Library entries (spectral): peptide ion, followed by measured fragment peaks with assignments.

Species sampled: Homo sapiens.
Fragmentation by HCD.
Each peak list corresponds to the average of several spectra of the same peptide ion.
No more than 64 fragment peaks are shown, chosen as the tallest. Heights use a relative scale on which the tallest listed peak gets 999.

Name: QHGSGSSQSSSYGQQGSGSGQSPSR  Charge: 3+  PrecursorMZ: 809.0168
    136.076,"256" (imm(Y))
    169.061,"47"
    175.118,"87" (y1)
    186.087,"193" (internal GQ)
    249.097,"122" (b2-NH3)
    297.119,"56"
    359.203,"396" (y3)
    446.235,"373" (y4)
    450.172,"50" (b5-NH3)
    515.237,"108" (y11-H2O^2)
    519.194,"77"
    631.316,"309" (y6)
    718.344,"199" (y7)
    734.287,"104"
    752.293,"139" (b8-NH3)
    775.367,"492" (y8)
    821.318,"58"
    839.328,"111" (b9-NH3)
    862.396,"302" (y9)
    901.411,"65" (y10-H2O)
    908.349,"68"
    919.421,"999" (y10)
    977.373,"87"
    995.382,"179"
    1013.395,"88" (b11-NH3)
    1029.463,"38" (y11-H2O)
    1030.451,"148"
    1047.478,"296" (y11)
    1175.523,"46"
    1232.551,"154" (y13)
Reliability: 0.99